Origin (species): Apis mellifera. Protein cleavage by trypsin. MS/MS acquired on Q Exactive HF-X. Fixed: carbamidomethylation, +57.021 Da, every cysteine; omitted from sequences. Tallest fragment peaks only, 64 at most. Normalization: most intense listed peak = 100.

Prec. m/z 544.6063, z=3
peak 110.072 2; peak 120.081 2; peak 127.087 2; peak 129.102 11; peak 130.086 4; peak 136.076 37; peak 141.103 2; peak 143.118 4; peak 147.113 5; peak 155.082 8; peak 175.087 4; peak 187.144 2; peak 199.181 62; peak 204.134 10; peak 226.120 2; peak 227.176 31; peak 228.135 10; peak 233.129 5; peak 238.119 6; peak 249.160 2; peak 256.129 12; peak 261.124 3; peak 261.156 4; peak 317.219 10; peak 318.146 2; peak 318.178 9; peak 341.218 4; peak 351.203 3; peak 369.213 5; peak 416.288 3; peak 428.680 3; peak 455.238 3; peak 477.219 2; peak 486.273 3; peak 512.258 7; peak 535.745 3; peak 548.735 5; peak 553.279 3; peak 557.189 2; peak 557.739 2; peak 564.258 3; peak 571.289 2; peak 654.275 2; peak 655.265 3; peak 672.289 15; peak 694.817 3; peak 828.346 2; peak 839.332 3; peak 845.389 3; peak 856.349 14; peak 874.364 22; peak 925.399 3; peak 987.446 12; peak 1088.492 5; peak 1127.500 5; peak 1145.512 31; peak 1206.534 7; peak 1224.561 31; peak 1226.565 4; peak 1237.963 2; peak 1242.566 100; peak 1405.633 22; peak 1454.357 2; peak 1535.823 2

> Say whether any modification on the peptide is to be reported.
Yes (oxidation on W8).

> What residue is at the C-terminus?
Lysine (K)

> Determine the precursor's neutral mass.
Using (m/z − 1.00728) × 3, the mass is 1630.797 Da.

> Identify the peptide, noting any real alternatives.
IIYPGTLW(+15.99)CGHGNK
Confidence in the match: 0.90
Alternatives: none

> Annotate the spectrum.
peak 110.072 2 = imm(H); peak 120.081 2 = ?; peak 127.087 2 = PG-CO internal; peak 129.102 11 = y1-H2O; peak 130.086 4 = y1-NH3; peak 136.076 37 = imm(Y); peak 141.103 2 = ?; peak 143.118 4 = ?; peak 147.113 5 = y1; peak 155.082 8 = PG internal; peak 175.087 4 = ?; peak 187.144 2 = ?; peak 199.181 62 = a2; peak 204.134 10 = ?; peak 226.120 2 = ?; peak 227.176 31 = b2; peak 228.135 10 = ?; peak 233.129 5 = YP-CO internal; peak 238.119 6 = PGT-H2O internal; peak 249.160 2 = ?; peak 256.129 12 = PGT internal; peak 261.124 3 = YP internal; peak 261.156 4 = y2; peak 317.219 10 = ?; peak 318.146 2 = YPG internal; peak 318.178 9 = y3; peak 341.218 4 = ?; peak 351.203 3 = ?; peak 369.213 5 = PGTL internal; peak 416.288 3 = ?; peak 428.680 3 = ?; peak 455.238 3 = y4; peak 477.219 2 = ?; peak 486.273 3 = ?; peak 512.258 7 = y5; peak 535.745 3 = y9-H2O++; peak 548.735 5 = ?; peak 553.279 3 = ?; peak 557.189 2 = W(+15.99)CGH internal; peak 557.739 2 = ?; peak 564.258 3 = y10-H2O++; peak 571.289 2 = PGTLW(+15.99) internal; peak 654.275 2 = ?; peak 655.265 3 = y6-NH3; peak 672.289 15 = y6; peak 694.817 3 = ?; peak 828.346 2 = ?; peak 839.332 3 = ?; peak 845.389 3 = ?; peak 856.349 14 = ?; peak 874.364 22 = y7; peak 925.399 3 = ?; peak 987.446 12 = y8; peak 1088.492 5 = y9; peak 1127.500 5 = y10-H2O; peak 1145.512 31 = y10; peak 1206.534 7 = ?; peak 1224.561 31 = y11-H2O; peak 1226.565 4 = ?; peak 1237.963 2 = ?; peak 1242.566 100 = y11; peak 1405.633 22 = y12; peak 1454.357 2 = ?; peak 1535.823 2 = ?

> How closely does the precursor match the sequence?
With a calculated m/z of 544.6048, the error comes to +2.7 ppm.

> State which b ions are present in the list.
b2.

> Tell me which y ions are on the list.
y1, y2, y3, y4, y5, y6, y7, y8, y9, y10, y11 and y12.

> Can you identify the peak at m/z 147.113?
Ion: y1. m/z: 147.113. Corresponds to the last residue (K), charge 1+.